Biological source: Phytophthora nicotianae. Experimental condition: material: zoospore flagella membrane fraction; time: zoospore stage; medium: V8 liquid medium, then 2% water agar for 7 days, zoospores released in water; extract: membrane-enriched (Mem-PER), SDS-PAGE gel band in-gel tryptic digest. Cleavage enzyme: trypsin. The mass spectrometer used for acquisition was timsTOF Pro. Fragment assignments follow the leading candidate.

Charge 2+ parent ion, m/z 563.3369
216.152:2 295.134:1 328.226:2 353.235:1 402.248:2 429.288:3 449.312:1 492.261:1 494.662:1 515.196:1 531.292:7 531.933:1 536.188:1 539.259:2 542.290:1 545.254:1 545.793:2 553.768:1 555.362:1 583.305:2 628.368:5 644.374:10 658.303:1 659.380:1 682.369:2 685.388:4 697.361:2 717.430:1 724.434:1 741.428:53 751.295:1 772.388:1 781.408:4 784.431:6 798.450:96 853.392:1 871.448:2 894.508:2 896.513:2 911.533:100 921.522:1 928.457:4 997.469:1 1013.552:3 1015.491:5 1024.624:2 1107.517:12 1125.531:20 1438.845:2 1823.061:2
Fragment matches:
y3 +NIR	402.248
y4 +E	531.292
y5 +I	644.374
y6 +P	741.428
y7 +G	798.450
y8 +L	911.533
y9 +I	1024.624
b3 +TIL	328.226
b7	724.434
y8-NH3	894.508
Best hit: TILGPIENIR (99%)
PTMs: none
Elemental formula: C50H88N14O15
Theoretical neutral mass: 1124.6554 Da
Error: +3.5 ppm
Backbone bonds with an ion: 7 of 9
Residues the ladder does not order: N8-R10